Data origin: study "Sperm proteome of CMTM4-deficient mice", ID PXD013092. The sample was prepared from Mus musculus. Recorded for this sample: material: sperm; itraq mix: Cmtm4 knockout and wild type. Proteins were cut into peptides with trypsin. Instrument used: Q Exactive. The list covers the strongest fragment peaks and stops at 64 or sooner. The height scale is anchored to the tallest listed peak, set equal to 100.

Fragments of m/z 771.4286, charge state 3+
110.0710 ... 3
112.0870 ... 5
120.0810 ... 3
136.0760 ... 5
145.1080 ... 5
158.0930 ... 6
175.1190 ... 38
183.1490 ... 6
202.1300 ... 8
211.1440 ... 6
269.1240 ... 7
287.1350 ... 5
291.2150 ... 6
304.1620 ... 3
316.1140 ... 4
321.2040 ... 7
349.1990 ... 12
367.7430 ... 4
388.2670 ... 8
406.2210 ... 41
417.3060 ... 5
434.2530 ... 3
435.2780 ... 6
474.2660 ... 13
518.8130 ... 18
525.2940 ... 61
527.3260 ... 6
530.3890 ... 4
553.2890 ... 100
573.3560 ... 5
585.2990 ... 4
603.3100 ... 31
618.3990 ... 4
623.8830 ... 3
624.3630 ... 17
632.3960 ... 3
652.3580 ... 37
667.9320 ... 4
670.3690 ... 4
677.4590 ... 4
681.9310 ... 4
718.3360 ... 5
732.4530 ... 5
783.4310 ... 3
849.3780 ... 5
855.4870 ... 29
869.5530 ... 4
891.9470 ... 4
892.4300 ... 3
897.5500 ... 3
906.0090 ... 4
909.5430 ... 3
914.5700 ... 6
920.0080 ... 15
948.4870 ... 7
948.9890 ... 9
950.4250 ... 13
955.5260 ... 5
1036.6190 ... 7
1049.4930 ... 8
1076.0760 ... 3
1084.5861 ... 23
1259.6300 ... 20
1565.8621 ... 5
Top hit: [+144.1021]-K[+144.1021]LFGYRPLVTMDEAVER
How sure: 99%
Runners-up: n/a
Modifications: an iTRAQ 4-plex tag on the N-terminus and an iTRAQ 4-plex tag on K1
Chemical formula: C99[13C]6H170N26[15N]2O28S
Calculated monoisotopic mass: 2311.2602 Da
Explained intensity: 46%
Backbone bonds with an ion: 15 of 16
From protein: Sterol-4-alpha-carboxylate 3-dehydrogenase, decarboxylating (Nsdhl, Q9R1J0)
Position in protein: 334-350
Species: Mus musculus
Observed mass: 2311.264 Da
Ions assigned: 112.0870 (imm. R-NH3), 120.0810 (imm. F), 136.0760 (imm. Y), 145.1080 (tag ion), 158.0930 (y1-NH3), 175.1190 (y1), 183.1490 (internal PL-CO), 211.1440 (internal PL), 287.1350 (y2-NH3), 304.1620 (y2), 316.1140 (internal DEA), 367.7430 (b4 2+), 417.3060 (b1), 474.2660 (y4), 518.8130 (b6-NH3 2+), 527.3260 (b6 2+), 530.3890 (b2), 585.2990 (y5-H2O), 603.3100 (y5), 623.8830 (b8-NH3 2+), 632.3960 (b8 2+), 677.4590 (b3), 681.9310 (b9 2+), 718.3360 (y6), 732.4530 (b10 2+), 849.3780 (y7), 855.4870 (b12 2+), 869.5530 (a5), 891.9470 (y15 2+), 897.5500 (b5), 920.0080 (b13 2+), 948.4870 (y16 2+), 948.9890 (y16 2+ iso1), 950.4250 (y8), 955.5260 (b14 2+), 1036.6190 (b6-NH3), 1049.4930 (y9), 1259.6300 (y11)